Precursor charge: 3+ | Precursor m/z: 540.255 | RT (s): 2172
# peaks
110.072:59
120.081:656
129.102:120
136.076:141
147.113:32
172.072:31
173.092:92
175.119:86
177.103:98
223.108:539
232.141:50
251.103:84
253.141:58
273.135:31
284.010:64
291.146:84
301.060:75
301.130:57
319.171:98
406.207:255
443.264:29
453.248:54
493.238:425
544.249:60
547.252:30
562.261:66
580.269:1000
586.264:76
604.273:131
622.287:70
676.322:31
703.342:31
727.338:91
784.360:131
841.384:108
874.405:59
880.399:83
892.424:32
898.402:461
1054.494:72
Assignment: SYGSGLGVGGGFSSSSGR
Posterior probability: 99%
PTMs: none; Molecular formula: C67H103N21O26; Monoisotopic mass: 1617.7383 Da; Explained intensity: 83%; Bond coverage: 13 of 17; Neutral mass: 1617.743 Da; Residues the ladder does not order: S1-Y2, G3-L6
What each peak is:
mz,ion
120.081,imm(F)
136.076,imm(Y)
172.072,internal GGG
175.119,y1
223.108,a2
232.141,y2
251.103,b2
319.171,y3
406.207,y4
493.238,y5
547.252,b6-H2O
562.261,y6-H2O
580.269,y6
604.273,b7-H2O
622.287,b7
676.322,y16-NH3++
703.342,b8-H2O
727.338,y7
784.360,y8
841.384,y9
874.405,b11-H2O
880.399,y10-H2O
892.424,b11
898.402,y10
1054.494,y12

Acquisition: Taxon: Homo sapiens. Fragmentation used: HCD.